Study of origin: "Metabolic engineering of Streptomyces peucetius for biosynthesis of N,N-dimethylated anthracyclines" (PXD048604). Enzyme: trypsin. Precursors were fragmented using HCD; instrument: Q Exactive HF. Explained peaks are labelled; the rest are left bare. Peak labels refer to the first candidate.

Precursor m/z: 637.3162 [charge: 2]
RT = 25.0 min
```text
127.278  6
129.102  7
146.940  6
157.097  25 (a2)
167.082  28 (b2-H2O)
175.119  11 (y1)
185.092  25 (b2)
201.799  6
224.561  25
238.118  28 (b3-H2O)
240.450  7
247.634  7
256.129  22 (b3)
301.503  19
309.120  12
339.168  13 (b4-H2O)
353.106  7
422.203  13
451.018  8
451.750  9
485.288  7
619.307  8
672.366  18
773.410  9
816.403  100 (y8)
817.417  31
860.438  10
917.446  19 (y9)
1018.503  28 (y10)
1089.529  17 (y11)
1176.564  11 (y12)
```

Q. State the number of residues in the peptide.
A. Its length is 13 residues.

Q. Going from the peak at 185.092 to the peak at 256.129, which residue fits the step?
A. Taking the difference yields 71.037, in agreement with alanine (A), residue mass 71.037.

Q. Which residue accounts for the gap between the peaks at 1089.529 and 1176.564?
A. Subtraction gives 87.035, which matches the residue mass of serine (S) (87.032).

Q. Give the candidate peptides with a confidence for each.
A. PSATTPTMSAGPR - almost certain

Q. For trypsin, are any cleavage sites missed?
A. Missed sites: 0.